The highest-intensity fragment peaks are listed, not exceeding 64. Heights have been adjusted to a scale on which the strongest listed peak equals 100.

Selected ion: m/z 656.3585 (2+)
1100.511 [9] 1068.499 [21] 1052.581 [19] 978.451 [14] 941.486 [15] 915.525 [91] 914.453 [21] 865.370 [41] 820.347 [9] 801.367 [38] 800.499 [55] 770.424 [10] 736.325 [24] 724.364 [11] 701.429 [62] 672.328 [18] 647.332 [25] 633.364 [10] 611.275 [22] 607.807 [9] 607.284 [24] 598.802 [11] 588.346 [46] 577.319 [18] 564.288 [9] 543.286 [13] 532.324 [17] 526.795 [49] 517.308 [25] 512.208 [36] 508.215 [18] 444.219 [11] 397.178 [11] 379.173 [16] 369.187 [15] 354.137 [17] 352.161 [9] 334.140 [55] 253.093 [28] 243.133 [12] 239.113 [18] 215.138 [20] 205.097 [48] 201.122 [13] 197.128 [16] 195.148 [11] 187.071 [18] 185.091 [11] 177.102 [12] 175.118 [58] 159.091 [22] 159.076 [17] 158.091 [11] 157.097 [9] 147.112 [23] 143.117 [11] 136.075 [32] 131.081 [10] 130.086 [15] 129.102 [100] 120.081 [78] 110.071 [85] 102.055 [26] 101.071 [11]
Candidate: SATHDVLAGLTAR, 0.90
Calculated mass: 1310.6943 Da | Precursor error: +6.2 ppm | Explained intensity: 41% | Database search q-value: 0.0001 | Observed mass: 1310.702 Da
Peak labels: {"175.118": "y1+", "517.308": "y5+", "588.346": "y6+", "701.429": "y7+", "800.499": "y8+", "915.525": "y9+", "1052.581": "y10+", "526.795": "y10++", "577.319": "y11++", "159.076": "b2+", "397.178": "b4+", "512.208": "b5+", "611.275": "b6+", "724.364": "b7+", "158.091": "y1-NH3+", "379.173": "b4-H2O+", "131.081": "a2+", "369.187": "a4+", "352.161": "HDV internal", "110.071": "immonium H"}

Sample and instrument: The sample was digested using trypsin. Instrument | Q Exactive HF.